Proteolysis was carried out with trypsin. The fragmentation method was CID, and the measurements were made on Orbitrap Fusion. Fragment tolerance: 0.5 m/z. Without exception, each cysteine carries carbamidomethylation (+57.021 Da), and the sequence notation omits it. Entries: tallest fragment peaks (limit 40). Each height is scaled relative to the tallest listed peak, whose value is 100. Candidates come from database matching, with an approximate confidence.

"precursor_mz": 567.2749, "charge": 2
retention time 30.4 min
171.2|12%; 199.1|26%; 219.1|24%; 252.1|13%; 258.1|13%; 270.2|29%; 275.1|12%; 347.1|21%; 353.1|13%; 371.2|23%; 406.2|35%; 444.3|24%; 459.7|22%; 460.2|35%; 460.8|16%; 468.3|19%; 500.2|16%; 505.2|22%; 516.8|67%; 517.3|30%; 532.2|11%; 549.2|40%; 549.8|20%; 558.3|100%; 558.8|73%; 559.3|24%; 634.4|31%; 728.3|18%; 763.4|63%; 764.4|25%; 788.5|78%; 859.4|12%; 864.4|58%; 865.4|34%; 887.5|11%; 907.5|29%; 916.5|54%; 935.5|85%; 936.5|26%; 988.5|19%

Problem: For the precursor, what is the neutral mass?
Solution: Result 1132.535 Da; calc: (m/z − 1.00728) × 2.

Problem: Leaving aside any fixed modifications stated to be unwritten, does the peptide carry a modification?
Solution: None.

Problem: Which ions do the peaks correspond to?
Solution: a2 (171.2); b2 (199.1); b3-H2O (252.1); y2-NH3 (258.1); b3 (270.2); y2 (275.1); b4-H2O (353.1); b4 (371.2); y3 (406.2); y8^2 (468.3); b5 (500.2); y4 (505.2); y9^2 (516.8); precursor-H2O^2 (558.3); y5 (634.4); b7 (728.3); y6 (763.4); y6 isotope (764.4); b8 (859.4); y7 (864.4); y7 isotope (865.4); y8 (935.5); y8 isotope (936.5)

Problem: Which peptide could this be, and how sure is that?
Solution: TPATEEVMQK
Confidence: 99%

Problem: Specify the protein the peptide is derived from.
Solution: Uncharacterized protein (AB1Y20_020855, A0AB34JUR4), residues 5 to 14.

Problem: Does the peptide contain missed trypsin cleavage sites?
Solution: No, none.